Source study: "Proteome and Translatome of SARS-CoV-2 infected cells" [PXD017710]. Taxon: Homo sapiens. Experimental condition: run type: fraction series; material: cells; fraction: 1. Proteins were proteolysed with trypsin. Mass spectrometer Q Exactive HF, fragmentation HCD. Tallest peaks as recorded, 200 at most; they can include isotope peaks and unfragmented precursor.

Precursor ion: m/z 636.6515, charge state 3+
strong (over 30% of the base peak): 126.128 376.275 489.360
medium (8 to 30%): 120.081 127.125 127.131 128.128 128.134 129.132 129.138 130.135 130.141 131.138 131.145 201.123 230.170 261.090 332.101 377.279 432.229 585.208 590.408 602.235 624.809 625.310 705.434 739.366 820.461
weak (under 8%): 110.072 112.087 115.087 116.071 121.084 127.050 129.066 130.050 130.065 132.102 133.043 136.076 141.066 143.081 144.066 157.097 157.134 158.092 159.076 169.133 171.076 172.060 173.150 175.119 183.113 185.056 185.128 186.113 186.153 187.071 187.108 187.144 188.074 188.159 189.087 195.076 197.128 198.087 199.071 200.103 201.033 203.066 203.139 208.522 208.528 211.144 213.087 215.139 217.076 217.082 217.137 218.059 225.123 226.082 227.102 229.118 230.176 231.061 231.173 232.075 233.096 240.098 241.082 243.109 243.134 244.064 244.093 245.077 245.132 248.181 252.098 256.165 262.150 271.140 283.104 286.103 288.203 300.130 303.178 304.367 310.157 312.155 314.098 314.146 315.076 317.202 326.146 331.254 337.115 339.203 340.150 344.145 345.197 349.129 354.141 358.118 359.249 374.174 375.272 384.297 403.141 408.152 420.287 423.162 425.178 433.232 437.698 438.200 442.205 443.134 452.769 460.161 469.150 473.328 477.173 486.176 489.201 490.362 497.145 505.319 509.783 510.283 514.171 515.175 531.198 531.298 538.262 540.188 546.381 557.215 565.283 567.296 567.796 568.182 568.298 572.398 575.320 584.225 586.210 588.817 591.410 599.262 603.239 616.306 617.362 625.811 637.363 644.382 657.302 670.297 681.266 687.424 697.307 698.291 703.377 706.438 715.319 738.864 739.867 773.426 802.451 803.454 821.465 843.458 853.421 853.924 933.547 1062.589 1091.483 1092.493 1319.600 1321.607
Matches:
1. C(cam)GNQAAIMELDDTLK(tmt), probability 99%
Elemental formula: C76[13C]4H135N20[15N]O28S2; Mass error: -0.2 ppm; Intensity explained: 56%; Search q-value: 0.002; Neutral mass: 1906.933 Da
Ion assignments: 376.28: y1, 489.36: y2, 590.41: y3, 705.43: y4, 820.46: y5, 933.55: y6, 1062.59: y7, 218.06: b2, 332.10: b3, 460.16: b4, 531.20: b5, 602.24: b6, 715.32: b7, 359.25: y1-NH3, 572.40: y3-H2O, 687.42: y4-H2O, 802.45: y5-H2O, 315.08: b3-NH3, 443.13: b4-NH3, 514.17: b5-NH3, 584.23: b6-H2O, 585.21: b6-NH3, 697.31: b7-H2O, 698.29: b7-NH3, 133.04: a1, 256.17: internal AAI, 271.14: internal QAA, 300.13: internal GNQ, 314.15: internal NQA, 344.15: internal LDD, 374.17: internal IME, 489.20: internal MELD, 230.17: cleaved tag, 126.13: tag reporter, 127.13: tag reporter, 127.13: tag reporter, 128.13: tag reporter, 128.13: tag reporter, 129.13: tag reporter, 129.14: tag reporter, 130.14: tag reporter, 130.14: tag reporter, 131.14: tag reporter, 131.15: tag reporter, 231.17: cleaved tag iso1, 377.28: y1 iso1, 490.36: y2 iso1, 515.18: b5-NH3 iso1, 586.21: b6-NH3 iso1, 591.41: y3 iso1, 603.24: b6 iso1, 706.44: y4 iso1, 803.45: y5-H2O iso1, 821.47: y5 iso1